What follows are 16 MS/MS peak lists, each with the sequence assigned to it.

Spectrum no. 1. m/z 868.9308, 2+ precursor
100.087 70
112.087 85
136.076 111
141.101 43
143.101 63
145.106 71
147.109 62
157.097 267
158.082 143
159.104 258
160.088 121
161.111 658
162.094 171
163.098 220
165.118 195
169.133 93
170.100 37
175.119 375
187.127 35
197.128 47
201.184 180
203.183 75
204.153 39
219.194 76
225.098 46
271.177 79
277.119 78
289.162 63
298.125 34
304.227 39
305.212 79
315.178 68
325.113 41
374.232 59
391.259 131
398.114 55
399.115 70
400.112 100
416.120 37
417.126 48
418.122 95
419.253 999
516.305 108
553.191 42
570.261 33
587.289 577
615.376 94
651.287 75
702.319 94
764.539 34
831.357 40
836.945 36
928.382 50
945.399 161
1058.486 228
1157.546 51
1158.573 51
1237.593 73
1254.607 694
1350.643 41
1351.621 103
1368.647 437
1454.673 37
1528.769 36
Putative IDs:
1. (itraq8)-NPVLNEDGNTGM(ox)R 0.90
Error: +0.3 ppm | Measured neutral mass: 1735.847 Da
Assigned peaks:
immonium R-NH3	112.087
y1	175.119
cleaved tag	305.212
y3-CH4SO	315.178
a1	391.259
b1	419.253
b2	516.305
y6-CH4SO	587.289
b3	615.376
y6	651.287
y7-CH4SO	702.319
y8-CH4SO	831.357
y9-CH4SO	945.399
y10-CH4SO	1058.486
y11-CH4SO	1157.546
y12-CH4SO	1254.607

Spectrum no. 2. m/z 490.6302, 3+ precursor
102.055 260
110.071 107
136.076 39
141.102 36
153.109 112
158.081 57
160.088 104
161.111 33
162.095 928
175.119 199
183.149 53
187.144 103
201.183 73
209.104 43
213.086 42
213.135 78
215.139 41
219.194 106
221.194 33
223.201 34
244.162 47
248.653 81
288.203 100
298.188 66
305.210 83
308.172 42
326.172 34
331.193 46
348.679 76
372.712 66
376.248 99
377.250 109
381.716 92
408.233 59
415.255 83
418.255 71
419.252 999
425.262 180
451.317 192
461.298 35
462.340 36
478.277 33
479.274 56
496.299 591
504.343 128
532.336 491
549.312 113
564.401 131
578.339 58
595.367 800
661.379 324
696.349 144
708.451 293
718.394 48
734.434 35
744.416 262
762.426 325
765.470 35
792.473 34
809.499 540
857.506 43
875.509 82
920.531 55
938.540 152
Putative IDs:
1. (itraq8)-NIETIVAHLR 0.99
Error: +1.3 ppm | From protein: SGNH hydrolase-type esterase domain-containing protein (PTTT1_LOCUS45463, A0A8J9SV33) | Residues: 104-113 | Measured neutral mass: 1468.869 Da
Assigned peaks:
immonium E	102.055
immonium H	110.071
y1	175.119
internal-TI-CO	187.144
internal-AH	209.104
y3 2+	213.135
internal-TI	215.139
y4 2+	248.653
y2	288.203
y5 2+	298.188
cleaved tag	305.210
internal-VAH	308.172
y3-NH3	408.233
b1	419.252
y3	425.262
y4-NH3	479.274
y4	496.299
a2	504.343
b2	532.336
y5-NH3	578.339
y5	595.367
b3	661.379
y6	708.451
a4	734.434
b4-H2O	744.416
b4	762.426
y7-NH3	792.473
y7	809.499
b5-H2O	857.506
b5	875.509
y8-H2O	920.531
y8	938.540

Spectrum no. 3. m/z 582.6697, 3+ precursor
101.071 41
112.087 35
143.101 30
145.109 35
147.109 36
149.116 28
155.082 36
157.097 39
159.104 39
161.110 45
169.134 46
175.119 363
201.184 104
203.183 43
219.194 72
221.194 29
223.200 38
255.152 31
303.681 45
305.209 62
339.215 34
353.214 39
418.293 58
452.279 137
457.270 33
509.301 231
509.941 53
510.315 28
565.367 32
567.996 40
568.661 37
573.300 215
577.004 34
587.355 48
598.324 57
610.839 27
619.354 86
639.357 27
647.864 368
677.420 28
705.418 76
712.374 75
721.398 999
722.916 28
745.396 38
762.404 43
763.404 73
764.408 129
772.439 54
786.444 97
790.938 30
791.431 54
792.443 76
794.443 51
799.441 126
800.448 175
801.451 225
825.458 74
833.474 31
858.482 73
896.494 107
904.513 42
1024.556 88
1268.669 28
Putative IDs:
1. (itraq8)-FGPVQAIRPATER 0.99
Error: -1.1 ppm | From protein: Uncharacterized protein (PHATRDRAFT_38124, B7G505) | Residues: 140-152 | Measured neutral mass: 1744.987 Da
Assigned peaks:
immonium Q	101.071
immonium R-NH3	112.087
y1	175.119
b1	452.279
y8 2+	457.270
b2	509.301
y5	573.300
b8 2+	587.355
y11-NH3 2+	610.839
y11 2+	619.354
y12-NH3 2+	639.357
y12 2+	647.864
b4	705.418
y6-NH3	712.374
b12 2+	786.444
y7-NH3	825.458
b5	833.474
y8-NH3	896.494
b6	904.513
y9-NH3	1024.556

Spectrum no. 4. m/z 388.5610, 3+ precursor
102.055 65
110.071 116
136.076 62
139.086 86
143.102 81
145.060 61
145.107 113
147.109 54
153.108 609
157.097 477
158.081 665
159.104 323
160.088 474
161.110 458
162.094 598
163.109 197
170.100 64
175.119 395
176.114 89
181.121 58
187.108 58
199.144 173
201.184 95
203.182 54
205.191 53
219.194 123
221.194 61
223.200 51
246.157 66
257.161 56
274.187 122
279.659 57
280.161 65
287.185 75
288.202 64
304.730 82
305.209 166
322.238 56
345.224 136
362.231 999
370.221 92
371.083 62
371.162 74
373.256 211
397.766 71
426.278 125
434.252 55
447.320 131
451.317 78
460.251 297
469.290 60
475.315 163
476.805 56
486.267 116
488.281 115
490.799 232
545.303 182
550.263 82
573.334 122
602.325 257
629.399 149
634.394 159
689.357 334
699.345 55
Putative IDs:
1. (itraq8)-GISGGDVVR 0.99
Error: -0.1 ppm | From protein: PA domain-containing protein (PHATRDRAFT_48084, B7G5X7) | Residues: 288-296 | Measured neutral mass: 1162.661 Da
Assigned peaks:
y1	175.119
y2-NH3	257.161
y2	274.187
b1	362.231
y3	373.256
a2	447.320
b2	475.315
y4	488.281
y5	545.303
y6	602.325
y7	689.357

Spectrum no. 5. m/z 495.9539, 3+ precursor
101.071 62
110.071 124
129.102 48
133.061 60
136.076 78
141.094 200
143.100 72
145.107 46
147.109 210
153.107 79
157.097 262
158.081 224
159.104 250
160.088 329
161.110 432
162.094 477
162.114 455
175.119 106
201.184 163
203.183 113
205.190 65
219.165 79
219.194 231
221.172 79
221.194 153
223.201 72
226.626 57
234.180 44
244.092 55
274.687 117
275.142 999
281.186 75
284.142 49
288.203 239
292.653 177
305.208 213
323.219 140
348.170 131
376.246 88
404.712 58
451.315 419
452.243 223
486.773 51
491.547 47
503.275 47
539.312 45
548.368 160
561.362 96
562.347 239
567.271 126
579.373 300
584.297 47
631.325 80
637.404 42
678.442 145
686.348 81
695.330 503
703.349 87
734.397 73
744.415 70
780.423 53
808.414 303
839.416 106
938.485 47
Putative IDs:
1. (itraq8)-M(ox)DQLVQK(itraq8) 0.99
Error: -5.6 ppm | From protein: Eukaryotic translation initiation factor 3 subunit M (PTTT1_LOCUS25310, A0A8J9S7X9) | Residues: 346-352 | Measured neutral mass: 1484.840 Da
Assigned peaks:
immonium Q	101.071
cleaved tag	305.208
y1	451.315
b1	452.243
b2-CH4SO	503.275
y2-H2O	561.362
y2-NH3	562.347
b2	567.271
y2	579.373
y3	678.442
b3	695.330
b4-CH4SO	744.415
a4	780.423
b4	808.414

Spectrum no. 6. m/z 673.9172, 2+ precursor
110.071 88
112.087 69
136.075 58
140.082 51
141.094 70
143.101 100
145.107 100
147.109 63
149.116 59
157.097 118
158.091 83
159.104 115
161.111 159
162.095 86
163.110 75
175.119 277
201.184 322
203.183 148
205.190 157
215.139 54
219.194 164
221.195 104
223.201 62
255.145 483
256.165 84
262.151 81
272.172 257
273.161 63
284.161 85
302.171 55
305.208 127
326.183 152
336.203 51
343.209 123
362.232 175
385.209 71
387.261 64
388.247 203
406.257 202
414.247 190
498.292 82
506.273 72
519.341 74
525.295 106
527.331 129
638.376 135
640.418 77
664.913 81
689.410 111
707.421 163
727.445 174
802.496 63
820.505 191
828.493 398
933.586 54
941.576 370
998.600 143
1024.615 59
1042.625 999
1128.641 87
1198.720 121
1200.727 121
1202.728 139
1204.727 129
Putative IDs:
1. (itraq8)-TITSLIAAPR 0.99
Error: -2.8 ppm | From protein: U3 small nucleolar RNA-associated protein 15 C-terminal domain-containing protein (PHATRDRAFT_43713, B7FT74) | Residues: 349-358 | Measured neutral mass: 1345.820 Da
Assigned peaks:
immonium R-NH3	112.087
y1-NH3	158.091
y1	175.119
internal-IT	215.139
y2-NH3	255.145
internal-IAA	256.165
y2	272.172
internal-ITS-H2O	284.161
internal-ITS	302.171
y3-NH3	326.183
y3	343.209
b1	406.257
y4	414.247
b2	519.341
y5	527.331
y6	640.418
prec-H2O 2+	664.913
b4-H2O	689.410
b4	707.421
y7	727.445
b5-H2O	802.496
b5	820.505
y8	828.493
b6	933.586
y9	941.576

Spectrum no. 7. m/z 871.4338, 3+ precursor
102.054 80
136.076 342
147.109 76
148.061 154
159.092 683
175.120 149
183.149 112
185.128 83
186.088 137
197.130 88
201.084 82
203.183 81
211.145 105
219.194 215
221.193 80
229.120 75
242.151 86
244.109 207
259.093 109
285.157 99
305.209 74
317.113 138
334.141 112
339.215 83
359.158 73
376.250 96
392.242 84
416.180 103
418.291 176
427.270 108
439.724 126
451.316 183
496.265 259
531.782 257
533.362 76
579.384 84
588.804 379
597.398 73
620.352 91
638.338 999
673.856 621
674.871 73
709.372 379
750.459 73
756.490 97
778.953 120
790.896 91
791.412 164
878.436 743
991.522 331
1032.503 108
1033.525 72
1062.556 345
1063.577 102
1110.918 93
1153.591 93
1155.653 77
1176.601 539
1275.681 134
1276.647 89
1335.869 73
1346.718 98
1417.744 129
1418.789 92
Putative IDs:
1. (itraq8)-LSDEEIANVAAYVLASAEAGWE 0.99
Error: -6.3 ppm | Measured neutral mass: 2611.280 Da
Assigned peaks:
immonium E	102.054
immonium Y	136.076
y1	148.061
immonium W	159.092
internal-VAA	242.151
internal-ANV	285.157
cleaved tag	305.209
y2	334.141
internal-ASAE	359.158
b1	418.291
b3	620.352
b5	878.436
b6	991.522
y10	1032.503
b7	1062.556
b8	1176.601
b9	1275.681
b10	1346.718
b11	1417.744

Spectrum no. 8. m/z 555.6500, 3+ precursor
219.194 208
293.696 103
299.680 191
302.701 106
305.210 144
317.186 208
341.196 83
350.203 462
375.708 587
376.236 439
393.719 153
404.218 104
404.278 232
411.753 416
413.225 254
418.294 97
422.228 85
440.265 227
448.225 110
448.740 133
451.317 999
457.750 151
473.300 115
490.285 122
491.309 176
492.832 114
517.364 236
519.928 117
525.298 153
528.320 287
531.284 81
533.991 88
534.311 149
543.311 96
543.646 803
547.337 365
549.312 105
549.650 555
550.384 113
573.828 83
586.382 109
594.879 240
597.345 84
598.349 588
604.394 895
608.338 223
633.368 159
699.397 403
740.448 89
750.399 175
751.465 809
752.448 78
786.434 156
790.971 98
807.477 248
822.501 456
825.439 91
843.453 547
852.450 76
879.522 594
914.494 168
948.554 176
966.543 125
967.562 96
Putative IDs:
1. (itraq8)-VSLFAGSTM(ox)K(itraq8) 0.99
Error: -8.8 ppm | From protein: Phosphoinositide phospholipase C (PTTT1_LOCUS16606, A0A8J9STL4) | Residues: 114-123 | Measured neutral mass: 1663.928 Da
Assigned peaks:
y2 2+	299.680
cleaved tag	305.210
y3-H2O 2+	341.196
y3 2+	350.203
y4 2+	393.719
b1	404.278
y5-H2O 2+	413.225
y5 2+	422.228
y6-H2O 2+	448.740
y1	451.317
y6 2+	457.750
b2-H2O	473.300
b2	491.309
y7 2+	531.284
prec-H2O 3+	549.650
b3-H2O	586.382
y2	598.349
b3	604.394
y3	699.397
b4	751.465
y4	786.434
b5	822.501
y5-H2O	825.439
y5	843.453
b6	879.522
y6	914.494
b7-H2O	948.554
b7	966.543

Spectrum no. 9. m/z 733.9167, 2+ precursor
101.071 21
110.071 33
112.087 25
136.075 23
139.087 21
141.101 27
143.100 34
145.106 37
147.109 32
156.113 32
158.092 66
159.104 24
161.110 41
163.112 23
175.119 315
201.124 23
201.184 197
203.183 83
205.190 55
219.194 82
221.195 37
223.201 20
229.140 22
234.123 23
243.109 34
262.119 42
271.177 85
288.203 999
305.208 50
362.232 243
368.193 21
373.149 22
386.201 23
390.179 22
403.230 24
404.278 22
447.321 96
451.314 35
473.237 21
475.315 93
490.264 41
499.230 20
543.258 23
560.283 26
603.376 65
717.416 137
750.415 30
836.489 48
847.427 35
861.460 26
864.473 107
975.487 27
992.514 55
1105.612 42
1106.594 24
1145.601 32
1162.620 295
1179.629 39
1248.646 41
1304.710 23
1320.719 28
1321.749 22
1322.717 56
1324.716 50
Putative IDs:
1. (itraq8)-GLQNFISDLR 0.99
Error: -0.5 ppm | From protein: Uncharacterized protein (PTTT1_LOCUS38522, A0A8J9SEN3) | Residues: 7-16 | Measured neutral mass: 1465.819 Da
Assigned peaks:
immonium Q	101.071
immonium R-NH3	112.087
y1-NH3	158.092
y1	175.119
internal-IS	201.124
internal-NF-CO	234.123
internal-QN	243.109
internal-NF	262.119
y2-NH3	271.177
y2	288.203
b1	362.232
y3-NH3	386.201
internal-QNF	390.179
y3	403.230
a2	447.321
y4-NH3	473.237
b2	475.315
y4	490.264
b3	603.376
b4	717.416
y6	750.415
y7-NH3	847.427
y8-NH3	975.487
y8	992.514
y9	1105.612
b8	1179.629

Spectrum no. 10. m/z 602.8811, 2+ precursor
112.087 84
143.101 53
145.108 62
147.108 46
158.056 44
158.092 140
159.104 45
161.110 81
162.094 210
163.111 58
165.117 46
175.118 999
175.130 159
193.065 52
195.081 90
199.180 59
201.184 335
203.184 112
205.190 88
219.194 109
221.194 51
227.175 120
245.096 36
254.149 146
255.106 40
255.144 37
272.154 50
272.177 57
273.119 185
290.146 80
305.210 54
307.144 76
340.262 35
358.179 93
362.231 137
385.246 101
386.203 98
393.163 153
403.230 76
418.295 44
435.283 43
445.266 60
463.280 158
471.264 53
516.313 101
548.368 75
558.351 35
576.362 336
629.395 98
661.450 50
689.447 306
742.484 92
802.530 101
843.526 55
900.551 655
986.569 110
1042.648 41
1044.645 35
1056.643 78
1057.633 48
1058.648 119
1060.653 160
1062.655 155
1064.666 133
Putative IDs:
1. (itraq8)-GTLLLLDR 0.99
Error: -1.4 ppm | From protein: Uncharacterized protein (PTTT1_LOCUS38925, A0A8J9SSS8) | Residues: 210-217 | Measured neutral mass: 1203.748 Da
Assigned peaks:
immonium R-NH3	112.087
y1-NH3	158.092
y1	175.118
internal-LL-CO	199.180
internal-LL	227.175
y2-NH3	273.119
y2	290.146
cleaved tag	305.210
b1	362.231
y3-NH3	386.203
y3	403.230
a2	435.283
b2-H2O	445.266
b2	463.280
y4	516.313
a3	548.368
b3-H2O	558.351
b3	576.362
y5	629.395
a4	661.450
b4	689.447
y6	742.484
b5	802.530
y7	843.526

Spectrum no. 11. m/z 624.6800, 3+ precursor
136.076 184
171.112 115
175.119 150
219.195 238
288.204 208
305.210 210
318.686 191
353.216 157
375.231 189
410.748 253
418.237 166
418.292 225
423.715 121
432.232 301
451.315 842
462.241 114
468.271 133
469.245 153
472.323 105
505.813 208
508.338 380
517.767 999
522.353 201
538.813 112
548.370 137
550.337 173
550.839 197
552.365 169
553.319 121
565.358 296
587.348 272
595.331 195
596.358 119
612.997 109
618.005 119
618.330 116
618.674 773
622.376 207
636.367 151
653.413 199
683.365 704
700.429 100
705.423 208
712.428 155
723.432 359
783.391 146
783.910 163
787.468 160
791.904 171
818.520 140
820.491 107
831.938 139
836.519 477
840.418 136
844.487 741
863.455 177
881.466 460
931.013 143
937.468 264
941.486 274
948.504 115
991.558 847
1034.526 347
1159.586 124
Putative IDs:
1. (itraq8)-YTNPTFGSLDLAIR 0.99
Error: +4.6 ppm | From protein: RRM domain-containing protein (PHATRDRAFT_42754, B7FPE9) | Residues: 763-776 | Measured neutral mass: 1871.018 Da
Assigned peaks:
immonium Y	136.076
y1	175.119
y2	288.204
cleaved tag	305.210
b1	468.271
y4	472.323
y5	587.348
y11 2+	595.331
prec-H2O 3+	618.674
b3	683.365
y6	700.429
y7	787.468
y8	844.487
b5-H2O	863.455
b5	881.466
y9	991.558

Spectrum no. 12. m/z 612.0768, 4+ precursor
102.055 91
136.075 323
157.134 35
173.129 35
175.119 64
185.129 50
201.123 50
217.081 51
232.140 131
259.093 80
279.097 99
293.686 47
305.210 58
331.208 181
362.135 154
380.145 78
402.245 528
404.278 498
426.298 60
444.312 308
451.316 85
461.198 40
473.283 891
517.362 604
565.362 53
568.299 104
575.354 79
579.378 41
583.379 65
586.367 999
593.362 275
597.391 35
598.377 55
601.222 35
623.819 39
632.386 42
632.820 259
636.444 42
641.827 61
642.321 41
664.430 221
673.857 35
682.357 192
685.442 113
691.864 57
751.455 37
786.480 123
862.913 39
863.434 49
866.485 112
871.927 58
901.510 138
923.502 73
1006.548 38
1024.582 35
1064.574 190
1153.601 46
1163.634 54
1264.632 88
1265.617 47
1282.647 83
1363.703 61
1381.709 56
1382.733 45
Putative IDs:
1. (itraq8)-VLFSDGTEEVYDTVLAAVGR 0.99
Error: +1.6 ppm | From protein: thioredoxin-disulfide reductase (NADPH) (PHATRDRAFT_51055, B7G326) | Residues: 407-426 | Measured neutral mass: 2444.278 Da
Assigned peaks:
immonium E	102.055
immonium Y	136.075
internal-LA-CO	157.134
internal-TV-CO	173.129
y1	175.119
internal-LA	185.129
internal-TV	201.123
internal-DT	217.081
y2	232.140
internal-EE	259.093
internal-YD	279.097
y6 2+	293.686
cleaved tag	305.210
y3	331.208
internal-YDT-H2O	362.135
internal-YDT	380.145
y4	402.245
b1	404.278
y5	473.283
b2	517.362
y6	586.367
a3	636.444
b3	664.430
y7	685.442
b4	751.455
y8	786.480
b5	866.485
y9	901.510
b6	923.502
b7-H2O	1006.548
y10	1064.574
b8	1153.601
y11	1163.634
b9-H2O	1264.632
b9	1282.647
b10-H2O	1363.703
b10	1381.709

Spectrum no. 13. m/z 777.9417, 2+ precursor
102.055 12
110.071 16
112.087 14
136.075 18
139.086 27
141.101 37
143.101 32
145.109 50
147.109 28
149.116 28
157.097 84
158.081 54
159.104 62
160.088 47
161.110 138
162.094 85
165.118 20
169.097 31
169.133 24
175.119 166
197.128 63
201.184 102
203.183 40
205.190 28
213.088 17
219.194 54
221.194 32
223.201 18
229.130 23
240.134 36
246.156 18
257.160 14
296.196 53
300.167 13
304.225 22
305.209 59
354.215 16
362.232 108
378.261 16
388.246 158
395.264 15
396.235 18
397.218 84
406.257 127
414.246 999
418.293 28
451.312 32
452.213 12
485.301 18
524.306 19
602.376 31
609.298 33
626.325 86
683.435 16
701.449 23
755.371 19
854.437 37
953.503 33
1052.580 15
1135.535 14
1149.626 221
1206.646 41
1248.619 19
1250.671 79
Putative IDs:
1. (itraq8)-TPVVVEPDPAAR 0.99
Error: -2.0 ppm | From protein: UBA domain-containing protein (PTTT1_LOCUS12276, A0A8J9SHV9) | Residues: 275-286 | Measured neutral mass: 1553.869 Da
Assigned peaks:
immonium E	102.055
immonium R-NH3	112.087
internal-PA-CO	141.101
internal-PA	169.097
internal-PV-CO	169.133
y1	175.119
internal-PV	197.128
internal-PD	213.088
y2-NH3	229.130
internal-PAA	240.134
y2	246.156
internal-PVV	296.196
y3-NH3	300.167
a1	378.261
internal-PVVV	395.264
y4-H2O	396.235
y4-NH3	397.218
b1	406.257
y4	414.246
internal-PDPAA	452.213
b2-H2O	485.301
internal-PVVVE	524.306
b3	602.376
y6-NH3	609.298
y6	626.325
b4-H2O	683.435
b4	701.449
y7	755.371
y8	854.437
y9	953.503
y10	1052.580
y11	1149.626

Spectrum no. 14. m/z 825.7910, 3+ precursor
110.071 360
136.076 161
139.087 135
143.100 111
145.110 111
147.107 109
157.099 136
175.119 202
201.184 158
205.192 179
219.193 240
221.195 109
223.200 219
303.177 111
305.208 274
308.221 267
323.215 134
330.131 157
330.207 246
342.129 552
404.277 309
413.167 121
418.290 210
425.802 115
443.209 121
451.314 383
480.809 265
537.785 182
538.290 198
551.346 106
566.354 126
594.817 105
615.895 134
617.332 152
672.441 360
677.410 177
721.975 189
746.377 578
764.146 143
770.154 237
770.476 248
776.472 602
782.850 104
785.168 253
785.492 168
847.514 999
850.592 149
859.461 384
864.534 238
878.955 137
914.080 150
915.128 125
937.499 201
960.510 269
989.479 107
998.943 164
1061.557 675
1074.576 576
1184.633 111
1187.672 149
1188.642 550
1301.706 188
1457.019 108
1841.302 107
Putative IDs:
1. (itraq8)-TGTLVAPEDLLTTLETNVAGR 0.99
Error: -0.9 ppm | From protein: Ribosomal protein (PTTT1_LOCUS50296, A0A8J9TYM9) | Residues: 108-128 | Measured neutral mass: 2474.351 Da
Assigned peaks:
y1	175.119
y3	303.177
internal-PED	342.129
internal-APED	413.167
y6	617.332
b4	677.410
y7	746.377
b5	776.472
b6	847.514
y8	859.461
y9	960.510
y10	1061.557
b9	1188.642
b10	1301.706

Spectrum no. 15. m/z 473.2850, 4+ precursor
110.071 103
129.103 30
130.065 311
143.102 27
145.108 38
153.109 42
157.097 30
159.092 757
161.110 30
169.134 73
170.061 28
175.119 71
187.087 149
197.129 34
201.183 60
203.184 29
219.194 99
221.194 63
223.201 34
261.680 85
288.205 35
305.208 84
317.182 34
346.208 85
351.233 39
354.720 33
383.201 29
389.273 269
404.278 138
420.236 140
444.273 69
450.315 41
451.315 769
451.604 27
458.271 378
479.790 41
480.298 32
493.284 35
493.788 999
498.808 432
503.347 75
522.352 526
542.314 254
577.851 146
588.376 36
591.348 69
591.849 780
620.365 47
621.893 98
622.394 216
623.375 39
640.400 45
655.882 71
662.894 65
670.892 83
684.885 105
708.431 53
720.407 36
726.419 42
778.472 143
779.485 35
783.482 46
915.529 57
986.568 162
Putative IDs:
1. (itraq8)-VVFQHAPVWAK(itraq8) 0.99
Error: -1.5 ppm | From protein: DUF3598 domain-containing protein (PHATRDRAFT_48208, B7G6C4) | Residues: 287-297 | Measured neutral mass: 1889.111 Da
Assigned peaks:
immonium H	110.071
immonium W	159.092
internal-PV-CO	169.134
internal-PV	197.129
y2 2+	261.680
y3-NH3 2+	346.208
y3 2+	354.720
b1	404.278
y1	451.315
b5 2+	458.271
y6-NH3 2+	479.790
b6 2+	493.788
b2	503.347
y2	522.352
b7 2+	542.314
b8 2+	591.849
b9 2+	684.885
y3	708.431
b10 2+	720.407
b4	778.472
b5	915.529
b6	986.568

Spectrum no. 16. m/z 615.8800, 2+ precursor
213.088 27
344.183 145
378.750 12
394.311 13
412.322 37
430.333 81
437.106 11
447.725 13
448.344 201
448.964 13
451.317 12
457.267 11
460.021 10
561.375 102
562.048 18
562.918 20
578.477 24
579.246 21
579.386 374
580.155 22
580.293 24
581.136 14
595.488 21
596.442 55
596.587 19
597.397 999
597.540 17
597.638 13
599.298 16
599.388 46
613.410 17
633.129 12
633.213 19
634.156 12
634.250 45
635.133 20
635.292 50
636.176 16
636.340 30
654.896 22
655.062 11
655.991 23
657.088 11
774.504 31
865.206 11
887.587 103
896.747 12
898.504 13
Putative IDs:
1. (itraq8)-LGVSILPDL 0.90
Error: -6.8 ppm | From protein: Protein fucoxanthin chlorophyll a/c protein (PTTT1_LOCUS50574, A0A8J9X892) | Residues: 192-200 | Measured neutral mass: 1229.745 Da
Assigned peaks:
y3	344.183
y4	457.267
b5	774.504
b6	887.587

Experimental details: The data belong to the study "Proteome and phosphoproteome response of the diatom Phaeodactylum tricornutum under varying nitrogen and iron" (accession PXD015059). The biological source of the sample is Phaeodactylum tricornutum. Protease used: trypsin. Acquisition was done on LTQ Orbitrap Velos.